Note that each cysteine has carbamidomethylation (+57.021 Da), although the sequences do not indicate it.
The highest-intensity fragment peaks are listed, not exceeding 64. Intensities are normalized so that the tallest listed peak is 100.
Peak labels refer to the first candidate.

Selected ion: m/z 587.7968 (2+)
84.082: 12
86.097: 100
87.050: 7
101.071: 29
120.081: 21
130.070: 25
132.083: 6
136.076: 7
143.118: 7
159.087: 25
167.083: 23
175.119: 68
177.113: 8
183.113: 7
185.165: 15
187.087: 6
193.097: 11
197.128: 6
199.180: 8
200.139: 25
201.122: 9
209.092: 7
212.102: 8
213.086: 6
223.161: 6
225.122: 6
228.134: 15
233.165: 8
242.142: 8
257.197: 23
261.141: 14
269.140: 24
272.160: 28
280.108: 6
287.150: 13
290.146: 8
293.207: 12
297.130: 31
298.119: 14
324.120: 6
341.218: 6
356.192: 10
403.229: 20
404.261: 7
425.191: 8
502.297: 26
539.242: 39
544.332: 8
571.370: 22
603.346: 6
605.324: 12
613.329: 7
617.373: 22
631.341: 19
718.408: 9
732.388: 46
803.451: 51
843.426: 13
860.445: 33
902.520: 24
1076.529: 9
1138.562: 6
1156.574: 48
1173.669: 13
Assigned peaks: 175.119 = y1, 290.146 = y2, 403.229 = y3, 502.297 = y4, 631.341 = y5, 732.388 = y6, 860.445 = y7, 613.329 = y5-H2O, 843.426 = y7-NH3, 298.119 = b2-NH3, 425.191 = b3-H2O, 101.071 = a1, 287.150 = a2, 86.097 = immonium L/I
Proposed peptide: QWQTEVLDR
Match confidence: 99%
Next best: none
PTMs: none | Elemental formula: C51H79N15O17 | Calculated mass: 1173.5778 Da | Error: +1.0 ppm | Explained intensity: 36% | Bond coverage: 7 of 8 | Measured neutral mass: 1173.579 Da

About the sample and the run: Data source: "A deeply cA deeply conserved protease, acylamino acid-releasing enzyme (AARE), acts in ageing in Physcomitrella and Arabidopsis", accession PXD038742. Experimental condition: organism: Physcomitrella patens. Enzyme used for proteolysis: trypsin. Spectra from Q Exactive.